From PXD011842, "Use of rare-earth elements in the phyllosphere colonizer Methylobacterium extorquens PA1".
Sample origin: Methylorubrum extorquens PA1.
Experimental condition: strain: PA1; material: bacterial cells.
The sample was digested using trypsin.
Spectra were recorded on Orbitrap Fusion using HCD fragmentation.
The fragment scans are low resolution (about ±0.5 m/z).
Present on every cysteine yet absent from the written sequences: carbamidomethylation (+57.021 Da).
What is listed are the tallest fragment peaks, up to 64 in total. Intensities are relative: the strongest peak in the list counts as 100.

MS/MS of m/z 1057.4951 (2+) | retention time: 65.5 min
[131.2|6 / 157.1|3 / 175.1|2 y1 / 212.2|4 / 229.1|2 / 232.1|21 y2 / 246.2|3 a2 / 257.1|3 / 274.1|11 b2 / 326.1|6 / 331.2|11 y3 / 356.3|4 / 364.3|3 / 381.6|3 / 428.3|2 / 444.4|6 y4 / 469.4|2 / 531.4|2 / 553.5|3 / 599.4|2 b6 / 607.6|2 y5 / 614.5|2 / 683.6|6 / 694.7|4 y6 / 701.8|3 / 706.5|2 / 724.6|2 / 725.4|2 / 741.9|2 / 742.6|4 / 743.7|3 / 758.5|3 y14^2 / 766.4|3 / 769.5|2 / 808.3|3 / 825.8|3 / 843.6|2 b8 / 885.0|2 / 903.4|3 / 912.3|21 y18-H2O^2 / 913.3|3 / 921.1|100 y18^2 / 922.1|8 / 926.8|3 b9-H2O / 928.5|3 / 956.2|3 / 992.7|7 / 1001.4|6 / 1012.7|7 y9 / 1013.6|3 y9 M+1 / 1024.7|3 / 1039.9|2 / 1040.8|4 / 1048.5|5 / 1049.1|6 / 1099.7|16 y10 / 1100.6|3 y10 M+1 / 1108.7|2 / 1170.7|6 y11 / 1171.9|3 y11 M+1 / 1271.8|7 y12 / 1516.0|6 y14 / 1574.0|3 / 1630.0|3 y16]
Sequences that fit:
- ICPNGGPFTASGTCSYIVGR [high]
Modifications: only the fixed ones
Elemental formula: C90H140N26O29S2
Precursor mass error: +1.7 ppm
Matched intensity: 63%
Residues whose order the peaks leave open: I1-C2, P3-N4, P7-F8, G12-C14